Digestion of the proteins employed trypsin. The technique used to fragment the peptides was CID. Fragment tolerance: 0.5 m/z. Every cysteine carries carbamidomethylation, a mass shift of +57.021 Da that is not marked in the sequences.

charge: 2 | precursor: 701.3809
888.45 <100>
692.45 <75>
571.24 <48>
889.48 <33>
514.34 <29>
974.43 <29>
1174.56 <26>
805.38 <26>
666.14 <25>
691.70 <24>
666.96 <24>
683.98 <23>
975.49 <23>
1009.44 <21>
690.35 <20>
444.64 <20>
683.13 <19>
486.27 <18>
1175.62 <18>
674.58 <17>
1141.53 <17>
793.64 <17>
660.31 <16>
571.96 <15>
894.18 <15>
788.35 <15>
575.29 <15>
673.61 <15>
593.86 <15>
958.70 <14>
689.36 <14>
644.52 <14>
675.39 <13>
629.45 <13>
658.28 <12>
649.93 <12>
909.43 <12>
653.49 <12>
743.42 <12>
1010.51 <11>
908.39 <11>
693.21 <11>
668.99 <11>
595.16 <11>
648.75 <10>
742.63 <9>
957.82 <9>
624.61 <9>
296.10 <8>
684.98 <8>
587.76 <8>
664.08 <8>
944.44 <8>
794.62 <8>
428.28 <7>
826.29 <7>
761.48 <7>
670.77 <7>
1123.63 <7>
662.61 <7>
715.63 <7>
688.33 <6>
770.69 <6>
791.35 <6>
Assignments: a5 (486.27), b5 (514.34), y11^2 (571.24), y6 (660.31), p-18^2 (692.45), y7 (791.35), y8 (888.45), y8 M+1 (889.48), y11-18 (1123.63), y11 (1141.53)
Sequences that fit:
  LFGPVPMTDIVGR 0.99
PTMs: none | Calculated monoisotopic mass: 1400.7486 Da | Share of listed intensity explained: 32% | Backbone bonds with an ion: 4 of 12 | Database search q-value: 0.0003 | Residues whose order the peaks leave open: L1-F2, G3-V5, T8-R13